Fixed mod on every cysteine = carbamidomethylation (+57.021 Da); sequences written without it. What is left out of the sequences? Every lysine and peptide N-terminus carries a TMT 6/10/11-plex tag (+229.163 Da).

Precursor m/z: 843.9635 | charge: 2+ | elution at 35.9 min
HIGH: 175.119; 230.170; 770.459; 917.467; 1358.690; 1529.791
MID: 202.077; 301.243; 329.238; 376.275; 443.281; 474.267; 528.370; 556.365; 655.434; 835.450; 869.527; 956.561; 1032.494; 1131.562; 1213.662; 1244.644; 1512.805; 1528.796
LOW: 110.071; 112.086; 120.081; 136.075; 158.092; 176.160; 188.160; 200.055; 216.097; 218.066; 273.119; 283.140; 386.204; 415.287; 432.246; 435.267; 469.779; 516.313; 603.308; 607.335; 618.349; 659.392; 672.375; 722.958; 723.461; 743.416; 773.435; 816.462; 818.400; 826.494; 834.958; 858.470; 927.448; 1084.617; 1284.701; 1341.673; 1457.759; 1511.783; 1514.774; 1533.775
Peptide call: VNLVDVSQEALDR
Chance of being right: 0.99
Alternative assignments: nothing close
Formula: C69[13C]4H124N19[15N]O25 | Theoretical neutral mass: 1685.9151 Da | Order not shown by the fragments: L11-D12
Ion assignments: 112.086 -> imm R-NH3 | 158.092 -> y1-NH3 | 175.119 -> y1 | 216.097 -> int. SQ | 230.170 -> intact tag | 273.119 -> y2-NH3 | 301.243 -> a1 | 329.238 -> b1 | 386.204 -> y3-NH3 | 415.287 -> a2 | 443.281 -> b2 | 474.267 -> y4 | 528.370 -> a3 | 556.365 -> b3 | 603.308 -> y5 | 655.434 -> b4 | 770.459 -> b5 | 818.400 -> y7 | 834.958 -> prec-H2O²⁺ | 835.450 -> prec-NH3²⁺ | 869.527 -> b6 | 917.467 -> y8 | 956.561 -> b7 | 1032.494 -> y9 | 1084.617 -> b8 | 1131.562 -> y10 | 1213.662 -> b9 | 1244.644 -> y11 | 1284.701 -> b10 | 1341.673 -> y12-NH3 | 1358.690 -> y12 | 1512.805 -> b12

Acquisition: The sample was sourced from Chryseobacterium sp. P567. Recorded for this sample: strain: WX1; material: cells; time: 24 h; medium: doxycycline degradation medium. Proteolysis: trypsin. Note that the data were acquired on Orbitrap Exploris 480 with HCD fragmentation.